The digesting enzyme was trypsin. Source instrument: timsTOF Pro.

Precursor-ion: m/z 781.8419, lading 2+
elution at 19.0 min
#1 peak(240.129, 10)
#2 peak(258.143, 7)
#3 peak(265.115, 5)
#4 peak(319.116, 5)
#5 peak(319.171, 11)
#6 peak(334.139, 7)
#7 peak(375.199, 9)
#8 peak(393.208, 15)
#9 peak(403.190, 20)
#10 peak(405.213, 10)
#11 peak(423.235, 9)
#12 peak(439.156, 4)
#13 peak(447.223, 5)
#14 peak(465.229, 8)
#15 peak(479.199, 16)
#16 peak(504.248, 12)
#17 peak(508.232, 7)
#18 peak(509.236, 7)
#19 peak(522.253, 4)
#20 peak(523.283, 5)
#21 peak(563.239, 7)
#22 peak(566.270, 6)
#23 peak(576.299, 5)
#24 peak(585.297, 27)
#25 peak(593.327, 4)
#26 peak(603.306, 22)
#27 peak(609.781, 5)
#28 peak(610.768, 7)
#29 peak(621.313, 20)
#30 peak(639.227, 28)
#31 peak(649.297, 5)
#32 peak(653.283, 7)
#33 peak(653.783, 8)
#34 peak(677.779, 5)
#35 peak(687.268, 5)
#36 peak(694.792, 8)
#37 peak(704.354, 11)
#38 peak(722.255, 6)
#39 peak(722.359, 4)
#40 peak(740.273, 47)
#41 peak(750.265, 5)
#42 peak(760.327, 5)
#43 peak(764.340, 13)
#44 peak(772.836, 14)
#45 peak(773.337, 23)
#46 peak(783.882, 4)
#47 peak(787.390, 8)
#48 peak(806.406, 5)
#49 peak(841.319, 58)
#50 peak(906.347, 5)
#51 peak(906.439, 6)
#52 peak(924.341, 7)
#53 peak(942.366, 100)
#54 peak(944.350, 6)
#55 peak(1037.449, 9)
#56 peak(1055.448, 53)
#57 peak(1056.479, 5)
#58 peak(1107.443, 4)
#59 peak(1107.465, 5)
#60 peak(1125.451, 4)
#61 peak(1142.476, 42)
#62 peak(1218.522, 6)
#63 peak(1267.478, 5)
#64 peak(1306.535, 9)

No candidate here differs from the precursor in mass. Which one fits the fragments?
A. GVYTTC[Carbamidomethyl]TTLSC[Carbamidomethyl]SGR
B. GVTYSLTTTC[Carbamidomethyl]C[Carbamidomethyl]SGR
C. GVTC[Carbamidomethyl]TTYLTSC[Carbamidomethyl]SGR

Answer B: GVTYSLTTTC[Carbamidomethyl]C[Carbamidomethyl]SGR. Match counts for b and y ions: 4 for A, 13 for B and 4 for C.

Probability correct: 0.99
What each peak is: 942.37 [y8], 841.32 [y7], 1055.45 [y9], 740.27 [y6], 1142.48 [y10], 639.23 [y5], 773.34 [prec-NH3^2+], 603.31 [b6-H2O], 403.19 [b4-H2O], 621.31 [b6], 479.20 [y4], 772.84 [prec-H2O^2+], 704.35 [b7-H2O], 319.17 [y3], 240.13 [b3-H2O], 1037.45 [y9-H2O], 653.78 [y11^2+ iso1], 465.23 [int TYSL], 694.79 [y12-H2O^2+], 258.14 [b3], 924.34 [y8-H2O], 563.24 [y10-NH3^2+], 653.28 [y11^2+], 508.23 [b5], 722.26 [y6-H2O], 906.44 [b9-H2O], 265.12 [int TY], 1125.45 [y10-NH3], 722.36 [b7]